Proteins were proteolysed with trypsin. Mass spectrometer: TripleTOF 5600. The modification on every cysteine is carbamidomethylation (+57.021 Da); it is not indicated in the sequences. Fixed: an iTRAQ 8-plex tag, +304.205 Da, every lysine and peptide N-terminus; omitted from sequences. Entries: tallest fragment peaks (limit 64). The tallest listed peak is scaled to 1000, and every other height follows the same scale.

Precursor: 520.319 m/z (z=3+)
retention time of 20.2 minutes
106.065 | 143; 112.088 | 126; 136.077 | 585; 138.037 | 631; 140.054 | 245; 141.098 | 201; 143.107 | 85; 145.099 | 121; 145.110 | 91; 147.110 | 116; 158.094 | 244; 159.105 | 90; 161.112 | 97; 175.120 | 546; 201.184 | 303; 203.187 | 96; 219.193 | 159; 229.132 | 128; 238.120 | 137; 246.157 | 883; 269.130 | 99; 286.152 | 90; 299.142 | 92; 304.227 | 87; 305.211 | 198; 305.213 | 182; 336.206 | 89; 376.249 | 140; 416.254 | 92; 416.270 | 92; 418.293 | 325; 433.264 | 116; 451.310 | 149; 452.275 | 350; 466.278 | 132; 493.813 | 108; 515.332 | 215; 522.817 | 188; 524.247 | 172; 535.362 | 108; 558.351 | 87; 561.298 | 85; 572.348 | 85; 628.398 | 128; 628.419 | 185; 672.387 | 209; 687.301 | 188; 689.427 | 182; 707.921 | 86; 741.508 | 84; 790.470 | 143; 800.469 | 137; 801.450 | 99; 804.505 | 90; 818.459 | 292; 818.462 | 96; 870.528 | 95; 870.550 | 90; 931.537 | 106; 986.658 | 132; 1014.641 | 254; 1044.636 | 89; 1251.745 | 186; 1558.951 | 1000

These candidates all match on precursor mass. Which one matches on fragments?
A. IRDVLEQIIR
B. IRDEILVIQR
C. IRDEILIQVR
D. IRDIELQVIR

B
Per candidate, the matched b and y ions number 4 for A, 14 for B, 12 for C and 10 for D.

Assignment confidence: 0.99
What each peak is: immonium R-NH3 at 112.088; y1-NH3 at 158.094; y1 at 175.120; y2-NH3 at 286.152; whole tag at 305.213; b3-H2O^2+ at 336.206; y3 at 416.254; b1 at 418.293; b5^2+ at 466.278; y4 at 515.332; b6^2+ at 522.817; b7^2+ at 572.348; y5 at 628.419; b3-NH3 at 672.387; b3 at 689.427; y6 at 741.508; a4 at 790.470; b4-H2O at 800.469; b4-NH3 at 801.450; b4 at 818.462; y7 at 870.550; b5 at 931.537; b6 at 1044.636; precursor at 1558.951